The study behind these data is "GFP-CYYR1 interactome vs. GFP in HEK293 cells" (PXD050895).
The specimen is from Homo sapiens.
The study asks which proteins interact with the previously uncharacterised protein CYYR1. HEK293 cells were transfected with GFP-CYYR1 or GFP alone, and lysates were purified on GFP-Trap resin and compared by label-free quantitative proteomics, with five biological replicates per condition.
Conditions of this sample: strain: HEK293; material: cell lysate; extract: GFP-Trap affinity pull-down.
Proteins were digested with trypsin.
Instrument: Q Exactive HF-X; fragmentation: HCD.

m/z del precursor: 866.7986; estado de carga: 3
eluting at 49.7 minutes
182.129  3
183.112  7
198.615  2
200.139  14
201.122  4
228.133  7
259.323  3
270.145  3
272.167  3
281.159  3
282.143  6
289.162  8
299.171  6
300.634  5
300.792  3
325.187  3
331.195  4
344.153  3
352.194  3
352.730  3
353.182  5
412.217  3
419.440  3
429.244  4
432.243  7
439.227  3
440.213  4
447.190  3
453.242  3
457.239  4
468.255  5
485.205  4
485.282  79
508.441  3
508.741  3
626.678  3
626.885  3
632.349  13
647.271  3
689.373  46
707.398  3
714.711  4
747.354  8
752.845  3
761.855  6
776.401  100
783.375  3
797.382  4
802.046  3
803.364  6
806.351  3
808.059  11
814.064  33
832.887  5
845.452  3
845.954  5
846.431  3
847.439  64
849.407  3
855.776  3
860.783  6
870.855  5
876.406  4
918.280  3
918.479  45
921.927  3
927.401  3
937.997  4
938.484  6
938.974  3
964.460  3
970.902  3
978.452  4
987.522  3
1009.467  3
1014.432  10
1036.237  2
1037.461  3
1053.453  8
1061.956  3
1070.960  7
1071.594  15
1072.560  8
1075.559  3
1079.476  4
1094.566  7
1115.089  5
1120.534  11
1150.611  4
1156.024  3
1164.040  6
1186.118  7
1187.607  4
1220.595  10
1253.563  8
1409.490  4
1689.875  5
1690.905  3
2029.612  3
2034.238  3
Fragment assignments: 331.20: y3, 432.24: y4, 1094.57: y10, 1689.88: y15, 845.45: y15++, 938.00: y17++, 987.52: y18++, 1071.59: y20++, 1115.09: y21++, 1150.61: y22++, 1186.12: y23++, 228.13: b2, 299.17: b3, 457.24: b5, 281.16: b3-H2O, 282.14: b3-NH3, 352.19: b4-H2O, 353.18: b4-NH3, 439.23: b5-H2O, 440.21: b5-NH3, 1075.56: b21-NH3++, 200.14: a2, 429.24: a5, 860.78: p-H2O+++, 845.95: y15++ isotope
Assignment: QVAASPAVGQPLQKEPSLHLDTPSK [fairly confident]
Modified residues: none | Formula: C114H188N32O37 | Precursor mass error: -2.8 ppm | Bond coverage: 10 of 24 | Organism: Homo sapiens | Precursor neutral mass: 2597.374 Da | Order not shown by the fragments: Q1-V2, P6-A7, G9-Q10, P11-E15, P16-D21, P23-K25